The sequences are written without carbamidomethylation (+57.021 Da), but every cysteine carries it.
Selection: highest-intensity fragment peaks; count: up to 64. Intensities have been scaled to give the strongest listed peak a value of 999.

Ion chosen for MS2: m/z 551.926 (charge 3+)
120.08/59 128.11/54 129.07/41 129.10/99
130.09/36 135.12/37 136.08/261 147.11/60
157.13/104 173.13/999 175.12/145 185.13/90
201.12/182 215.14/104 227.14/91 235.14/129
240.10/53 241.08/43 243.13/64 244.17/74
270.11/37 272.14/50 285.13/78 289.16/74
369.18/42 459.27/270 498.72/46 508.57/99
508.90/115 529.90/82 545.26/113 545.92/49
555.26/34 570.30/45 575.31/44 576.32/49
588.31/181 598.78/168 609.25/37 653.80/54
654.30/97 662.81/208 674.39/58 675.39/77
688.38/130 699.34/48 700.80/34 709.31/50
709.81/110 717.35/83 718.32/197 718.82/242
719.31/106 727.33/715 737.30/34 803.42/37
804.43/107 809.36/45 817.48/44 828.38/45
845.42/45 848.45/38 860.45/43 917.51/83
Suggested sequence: SIEQSIEQEEGLNR with a sodium ion in place of a proton (+21.982 Da) (unlocalised)
Estimated probability: 0.90
Neutral mass: 1652.756 Da
Matched peaks:
ion	m/z
a2	173.13
y12^2	727.33
y4	459.27
y12-17^2	718.82
y11^2	662.81
y12-18^2	718.32
b2	201.12
y5	588.31
y10^2	598.78
y1	175.12
b5	545.26
internal IE-28	215.14
y11-17^2	654.30
y6	717.35
y2	289.16
internal IE	243.13
y11-18^2	653.80
y2-17	272.14
parent-18^3	545.92
y6-18	699.34
y8^2	498.72
y5-18	570.30
b7	809.36
y7-17	828.38
y7	845.42
y9^2	555.26

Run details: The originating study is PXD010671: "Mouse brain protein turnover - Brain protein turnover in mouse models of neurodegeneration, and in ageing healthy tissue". Sample organism: Mus musculus. Recorded for this sample: medium: heavy lysine (13C6-lysine) diet. Digestion: trypsin. Acquisition details: instrument Q Exactive, fragmentation HCD.